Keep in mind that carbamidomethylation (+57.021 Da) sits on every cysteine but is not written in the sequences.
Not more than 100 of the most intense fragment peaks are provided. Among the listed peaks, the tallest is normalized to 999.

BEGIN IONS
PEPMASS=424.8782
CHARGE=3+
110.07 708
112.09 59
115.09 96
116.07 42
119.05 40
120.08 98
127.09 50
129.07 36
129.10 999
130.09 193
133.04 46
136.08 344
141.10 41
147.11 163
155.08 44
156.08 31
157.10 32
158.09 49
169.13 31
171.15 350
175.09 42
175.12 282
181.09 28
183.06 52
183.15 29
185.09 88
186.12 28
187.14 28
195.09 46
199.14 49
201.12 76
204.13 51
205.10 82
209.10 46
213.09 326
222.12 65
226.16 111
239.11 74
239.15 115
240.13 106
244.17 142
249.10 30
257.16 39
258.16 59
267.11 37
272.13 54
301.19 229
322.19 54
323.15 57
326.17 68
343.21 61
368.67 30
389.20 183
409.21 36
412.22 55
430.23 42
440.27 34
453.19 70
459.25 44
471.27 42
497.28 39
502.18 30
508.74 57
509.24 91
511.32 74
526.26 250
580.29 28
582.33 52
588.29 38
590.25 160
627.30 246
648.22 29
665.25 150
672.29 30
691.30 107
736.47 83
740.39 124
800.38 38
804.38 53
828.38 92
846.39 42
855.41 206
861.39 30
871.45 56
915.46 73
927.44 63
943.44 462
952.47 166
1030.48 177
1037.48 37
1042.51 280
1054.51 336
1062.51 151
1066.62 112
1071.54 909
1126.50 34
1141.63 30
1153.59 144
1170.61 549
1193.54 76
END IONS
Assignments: 175.12 (y1), 453.19 (y3), 590.25 (y4), 691.30 (y5), 804.38 (y6), 508.74 (y8++), 257.16 (b2), 158.09 (y1-NH3), 258.16 (y2-CH4SO), 389.20 (y3-CH4SO), 526.26 (y4-CH4SO), 627.30 (y5-CH4SO), 740.39 (y6-CH4SO), 855.41 (y7-CH4SO), 952.47 (y8-CH4SO), 1126.50 (y9-H2O), 239.15 (b2-H2O), 240.13 (b2-NH3), 120.08 (b2-H2O++), 110.07 (H immonium), 112.09 (R-NH3 immonium)
Possible peptides:
- KQPDITHMM[Oxidation]R, 50%
- KQPDITHM[Oxidation]MR, 50%

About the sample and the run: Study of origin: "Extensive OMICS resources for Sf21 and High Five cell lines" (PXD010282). The study's record names Spodoptera frugiperda and Trichoplusia ni. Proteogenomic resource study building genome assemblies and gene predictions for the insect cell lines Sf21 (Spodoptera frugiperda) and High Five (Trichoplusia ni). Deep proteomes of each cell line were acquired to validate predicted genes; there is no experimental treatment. Proteolytic enzyme: trypsin. Fragment peaks have been charge-reduced to 1+ wherever their charge could be determined.